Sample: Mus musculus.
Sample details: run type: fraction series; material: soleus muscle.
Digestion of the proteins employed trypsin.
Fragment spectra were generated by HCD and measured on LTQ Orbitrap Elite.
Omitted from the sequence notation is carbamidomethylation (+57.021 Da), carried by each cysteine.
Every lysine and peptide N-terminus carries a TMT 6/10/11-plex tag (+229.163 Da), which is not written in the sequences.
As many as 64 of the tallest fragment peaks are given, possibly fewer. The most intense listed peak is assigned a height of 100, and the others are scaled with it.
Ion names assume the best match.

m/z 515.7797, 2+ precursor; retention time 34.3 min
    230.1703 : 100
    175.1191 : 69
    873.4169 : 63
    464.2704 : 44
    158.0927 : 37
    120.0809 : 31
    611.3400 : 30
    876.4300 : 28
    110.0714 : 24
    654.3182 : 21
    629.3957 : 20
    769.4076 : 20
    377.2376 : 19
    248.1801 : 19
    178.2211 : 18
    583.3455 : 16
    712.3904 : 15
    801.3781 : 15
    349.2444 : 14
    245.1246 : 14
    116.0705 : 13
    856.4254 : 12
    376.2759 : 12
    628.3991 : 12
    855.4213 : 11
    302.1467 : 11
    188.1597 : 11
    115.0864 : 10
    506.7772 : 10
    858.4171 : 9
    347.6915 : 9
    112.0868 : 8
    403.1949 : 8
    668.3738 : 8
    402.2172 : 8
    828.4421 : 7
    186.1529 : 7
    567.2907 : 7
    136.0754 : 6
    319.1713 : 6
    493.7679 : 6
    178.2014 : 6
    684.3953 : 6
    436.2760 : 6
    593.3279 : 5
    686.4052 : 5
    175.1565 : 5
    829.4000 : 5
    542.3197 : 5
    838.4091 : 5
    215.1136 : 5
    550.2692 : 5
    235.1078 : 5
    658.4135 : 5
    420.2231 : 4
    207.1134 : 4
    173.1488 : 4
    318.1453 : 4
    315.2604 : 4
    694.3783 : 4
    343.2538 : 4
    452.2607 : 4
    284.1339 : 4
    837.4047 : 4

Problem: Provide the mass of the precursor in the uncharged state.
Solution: In daltons, 1029.545, from (m/z − 1.00728) × 2.

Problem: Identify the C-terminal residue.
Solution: The residue is arginine (R).

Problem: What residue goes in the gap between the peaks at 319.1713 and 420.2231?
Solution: For a gap of 101.0518, the match is threonine (T), with residue mass 101.0477.

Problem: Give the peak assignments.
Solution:
Imm-R-NH3: 112.0868
Imm-F: 120.0809
y1-NH3: 158.0927
y1: 175.1191
int. SF-CO: 207.1134
tag ion: 230.1703
int. SF: 235.1078
y2-NH3: 245.1246
y3-NH3: 302.1467
y3: 319.1713
a1: 349.2444
b1: 377.2376
y4-H2O: 402.2172
y4-NH3: 403.1949
y4: 420.2231
a2: 436.2760
b2: 464.2704
precursor-H2O^2: 506.7772
y5-NH3: 550.2692
y5: 567.2907
a3: 583.3455
b3-H2O: 593.3279
b3: 611.3400
y6: 654.3182
a4: 684.3953
b4-H2O: 694.3783
b4: 712.3904
b5: 769.4076
a6: 828.4421
b6: 856.4254

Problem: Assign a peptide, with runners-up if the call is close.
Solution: FSFTGSR [near certain]

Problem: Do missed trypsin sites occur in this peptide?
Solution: Missed cleavages: none.

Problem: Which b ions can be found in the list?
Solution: b1, b2, b3, b4, b5 and b6.

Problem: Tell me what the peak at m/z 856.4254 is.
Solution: The peak at m/z 856.4254 comes from b6, that is, the first 6 residues (FSFTGS), charge 1+.